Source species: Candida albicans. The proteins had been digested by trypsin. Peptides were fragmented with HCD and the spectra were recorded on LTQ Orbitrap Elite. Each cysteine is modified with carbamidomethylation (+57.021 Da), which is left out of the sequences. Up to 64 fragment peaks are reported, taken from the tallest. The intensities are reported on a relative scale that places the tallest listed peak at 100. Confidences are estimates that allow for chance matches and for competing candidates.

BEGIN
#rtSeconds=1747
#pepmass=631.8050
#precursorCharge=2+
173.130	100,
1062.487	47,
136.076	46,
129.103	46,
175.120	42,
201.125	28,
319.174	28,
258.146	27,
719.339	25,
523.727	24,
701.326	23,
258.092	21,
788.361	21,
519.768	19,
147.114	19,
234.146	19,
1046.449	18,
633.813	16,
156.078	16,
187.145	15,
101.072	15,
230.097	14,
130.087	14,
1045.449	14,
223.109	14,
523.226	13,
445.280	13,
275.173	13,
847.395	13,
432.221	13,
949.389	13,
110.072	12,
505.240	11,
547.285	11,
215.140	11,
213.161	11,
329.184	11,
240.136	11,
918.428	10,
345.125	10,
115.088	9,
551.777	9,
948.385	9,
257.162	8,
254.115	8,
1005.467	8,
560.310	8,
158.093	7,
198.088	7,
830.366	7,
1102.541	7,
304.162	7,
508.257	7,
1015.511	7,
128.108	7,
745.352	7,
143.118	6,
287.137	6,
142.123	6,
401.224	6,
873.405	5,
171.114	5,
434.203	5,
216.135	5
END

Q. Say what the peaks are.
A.
| m/z | ion |
|---|---|
| 175.120 | y1 +R |
| 319.174 | y3 +GS |
| 434.203 | y4 +D |
| 547.285 | y5 +L |
| 719.339 | y7 +GD |
| 847.395 | y8 +Q |
| 918.428 | y9 +A |
| 1005.467 | y10 +S |
| 1062.487 | y11 +G |
| 201.125 | b2 +TV |
| 258.146 | b3 +G |
| 158.093 | y1-NH3 |
| 701.326 | y7-H2O |
| 830.366 | y8-NH3 |
| 1045.449 | y11-NH3 |
| 240.136 | b3-H2O |
| 173.130 | a2 |
| 287.137 | internal-SAQ |
| 101.072 | imm Q |

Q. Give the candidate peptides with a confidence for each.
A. TVGSAQGDLDGSR
Estimated confidence: 99%
Runners-up: nothing close

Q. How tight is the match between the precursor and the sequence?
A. +4.4 ppm, based on a calculated m/z of 631.8022.

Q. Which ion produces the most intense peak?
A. m/z 173.130 is identified as a2, representing the first 2 residues (TV), charge 1+, minus CO.